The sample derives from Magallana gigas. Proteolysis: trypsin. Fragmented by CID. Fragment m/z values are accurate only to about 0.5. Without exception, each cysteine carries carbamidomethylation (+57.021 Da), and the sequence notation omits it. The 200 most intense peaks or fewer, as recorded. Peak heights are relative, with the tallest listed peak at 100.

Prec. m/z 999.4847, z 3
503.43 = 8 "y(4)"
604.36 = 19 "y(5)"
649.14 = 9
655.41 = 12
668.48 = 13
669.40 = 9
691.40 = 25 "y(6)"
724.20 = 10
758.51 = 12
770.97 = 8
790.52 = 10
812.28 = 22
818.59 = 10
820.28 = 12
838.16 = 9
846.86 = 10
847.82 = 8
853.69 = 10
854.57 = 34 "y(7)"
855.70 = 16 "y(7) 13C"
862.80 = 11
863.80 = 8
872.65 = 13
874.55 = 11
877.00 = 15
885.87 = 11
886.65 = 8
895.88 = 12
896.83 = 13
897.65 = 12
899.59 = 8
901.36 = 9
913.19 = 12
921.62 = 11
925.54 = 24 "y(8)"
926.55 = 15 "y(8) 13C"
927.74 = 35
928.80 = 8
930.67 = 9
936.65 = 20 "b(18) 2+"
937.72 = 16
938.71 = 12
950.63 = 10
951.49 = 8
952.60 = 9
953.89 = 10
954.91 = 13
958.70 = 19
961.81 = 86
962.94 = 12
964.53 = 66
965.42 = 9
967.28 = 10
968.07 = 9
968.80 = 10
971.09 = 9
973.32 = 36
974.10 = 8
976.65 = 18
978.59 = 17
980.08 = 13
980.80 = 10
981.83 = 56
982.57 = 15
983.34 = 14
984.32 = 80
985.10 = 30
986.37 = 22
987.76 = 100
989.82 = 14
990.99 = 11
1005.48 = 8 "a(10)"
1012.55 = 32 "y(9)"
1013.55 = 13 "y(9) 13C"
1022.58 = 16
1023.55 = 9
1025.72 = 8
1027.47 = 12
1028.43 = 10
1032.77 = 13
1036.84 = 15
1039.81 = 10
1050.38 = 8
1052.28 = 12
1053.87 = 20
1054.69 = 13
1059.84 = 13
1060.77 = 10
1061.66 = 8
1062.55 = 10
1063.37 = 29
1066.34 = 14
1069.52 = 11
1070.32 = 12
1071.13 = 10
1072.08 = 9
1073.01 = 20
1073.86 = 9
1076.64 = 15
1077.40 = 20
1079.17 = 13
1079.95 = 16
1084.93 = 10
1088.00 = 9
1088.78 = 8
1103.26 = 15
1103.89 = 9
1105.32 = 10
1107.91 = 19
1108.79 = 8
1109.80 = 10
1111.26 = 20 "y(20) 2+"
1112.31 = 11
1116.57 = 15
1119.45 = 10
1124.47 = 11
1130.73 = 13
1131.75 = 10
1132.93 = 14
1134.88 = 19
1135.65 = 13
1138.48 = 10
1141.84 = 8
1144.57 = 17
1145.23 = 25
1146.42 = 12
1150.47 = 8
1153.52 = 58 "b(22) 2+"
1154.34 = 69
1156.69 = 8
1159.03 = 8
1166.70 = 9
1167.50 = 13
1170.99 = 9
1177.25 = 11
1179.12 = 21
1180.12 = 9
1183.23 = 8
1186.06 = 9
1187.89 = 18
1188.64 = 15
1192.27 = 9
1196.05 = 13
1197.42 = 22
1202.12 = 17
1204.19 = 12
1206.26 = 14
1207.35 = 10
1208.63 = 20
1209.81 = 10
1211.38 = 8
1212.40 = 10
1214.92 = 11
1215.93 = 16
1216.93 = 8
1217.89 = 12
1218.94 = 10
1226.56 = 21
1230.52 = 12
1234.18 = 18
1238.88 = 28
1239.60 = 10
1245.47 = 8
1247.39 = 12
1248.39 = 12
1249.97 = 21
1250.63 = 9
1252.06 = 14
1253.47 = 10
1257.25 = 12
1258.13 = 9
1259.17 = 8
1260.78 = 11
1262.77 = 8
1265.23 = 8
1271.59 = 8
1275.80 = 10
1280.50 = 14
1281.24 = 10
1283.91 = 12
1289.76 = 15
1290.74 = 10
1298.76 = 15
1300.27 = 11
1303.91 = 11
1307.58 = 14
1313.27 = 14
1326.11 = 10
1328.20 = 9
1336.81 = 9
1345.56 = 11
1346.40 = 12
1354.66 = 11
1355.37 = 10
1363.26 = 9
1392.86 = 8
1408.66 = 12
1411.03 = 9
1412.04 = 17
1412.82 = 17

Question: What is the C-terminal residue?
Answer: That is arginine (R).

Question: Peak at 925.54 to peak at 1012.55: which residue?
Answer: The gap equals 87.01 and corresponds to serine (S), which has a residue mass of 87.03.

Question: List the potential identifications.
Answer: AAACEDSAEQLVHVAAFTISAYSTTINR (secure)